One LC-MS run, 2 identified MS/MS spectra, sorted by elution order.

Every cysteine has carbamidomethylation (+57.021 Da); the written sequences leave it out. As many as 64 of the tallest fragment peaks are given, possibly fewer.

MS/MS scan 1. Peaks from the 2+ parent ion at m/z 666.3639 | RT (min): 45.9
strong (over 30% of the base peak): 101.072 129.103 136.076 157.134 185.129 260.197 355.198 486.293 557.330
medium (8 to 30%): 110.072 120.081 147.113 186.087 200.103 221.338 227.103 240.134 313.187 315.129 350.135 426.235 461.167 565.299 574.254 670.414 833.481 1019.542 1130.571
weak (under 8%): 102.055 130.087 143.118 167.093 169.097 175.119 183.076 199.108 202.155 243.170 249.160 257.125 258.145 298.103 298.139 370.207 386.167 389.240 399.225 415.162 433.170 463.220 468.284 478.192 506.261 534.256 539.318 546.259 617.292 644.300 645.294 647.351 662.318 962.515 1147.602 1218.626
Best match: LAQGEYIAPEKI
Match confidence: 0.99
Formula: C61H98N14O19 | Matched intensity: 75% | Observed mass: 1330.713 Da
Peaks accounted for: 101.072 -> imm Q; 102.055 -> imm E; 136.076 -> imm Y; 157.134 -> a2; 169.097 -> int(AP); 185.129 -> b2; 186.087 -> int(QG); 199.108 -> int(PE-CO); 200.103 -> int(AQ); 227.103 -> int(PE); 240.134 -> int(EK-H2O); 243.170 -> y2-NH3; 257.125 -> int(AQG); 258.145 -> int(EK); 260.197 -> y2; 298.139 -> int(APE); 313.187 -> b3; 315.129 -> int(QGE); 350.135 -> int(GEY); 355.198 -> int(PEK); 370.207 -> b4; 386.167 -> int(AQGE); 389.240 -> y3; 426.235 -> int(APEK); 463.220 -> int(GEYI); 468.284 -> y4-H2O; 478.192 -> int(QGEY); 486.293 -> y4; 539.318 -> y5-H2O; 557.330 -> y5; 565.299 -> y10-H2O(2+); 644.300 -> b6-H2O; 645.294 -> b6-NH3; 662.318 -> b6; 670.414 -> y6; 833.481 -> y7; 962.515 -> y8; 1019.542 -> y9; 1130.571 -> y10-NH3; 1147.602 -> y10

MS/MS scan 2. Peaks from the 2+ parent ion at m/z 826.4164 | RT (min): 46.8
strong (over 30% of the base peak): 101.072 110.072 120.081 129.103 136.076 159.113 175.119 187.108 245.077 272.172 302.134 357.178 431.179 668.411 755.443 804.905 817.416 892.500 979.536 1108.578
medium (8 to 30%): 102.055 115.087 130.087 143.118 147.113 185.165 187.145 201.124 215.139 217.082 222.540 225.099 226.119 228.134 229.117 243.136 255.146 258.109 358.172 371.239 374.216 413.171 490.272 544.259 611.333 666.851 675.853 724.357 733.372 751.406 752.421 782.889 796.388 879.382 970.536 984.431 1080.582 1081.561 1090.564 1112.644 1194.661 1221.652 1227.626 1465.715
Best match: SVDELESHSPLSVPR
Match confidence: 0.99
Formula: C70H114N20O26 | Matched intensity: 64% | Protein: Phosphatidylinositol-3-phosphatase SAC1 (SACM1L, Q9NTJ5) | Observed mass: 1650.818 Da
Peaks accounted for: 102.055 -> imm E; 110.072 -> imm H; 159.113 -> a2; 175.119 -> y1; 187.108 -> b2; 201.124 -> int(LS); 215.139 -> int(EL-CO); 217.082 -> int(ES); 225.099 -> int(SH); 243.136 -> int(EL); 245.077 -> int(DE); 255.146 -> y2-NH3; 272.172 -> y2; 302.134 -> b3; 371.239 -> y3; 413.171 -> b4-H2O; 431.179 -> b4; 490.272 -> y9(2+); 544.259 -> b5; 611.333 -> y11(2+); 666.851 -> y12-H2O(2+); 668.411 -> y6; 675.853 -> y12(2+); 724.357 -> y13-H2O(2+); 733.372 -> y13(2+); 755.443 -> y7; 817.416 -> precursor-H2O(2+); 879.382 -> b8-H2O; 892.500 -> y8; 979.536 -> y9; 984.431 -> b9; 1090.564 -> y10-H2O; 1108.578 -> y10; 1221.652 -> y11; 1465.715 -> y13

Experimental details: Sample source (organism): Homo sapiens. The sample: material: liver tissue; method: LC-MS/MS, Q Exactive HF. Fragmentation was carried out by HCD.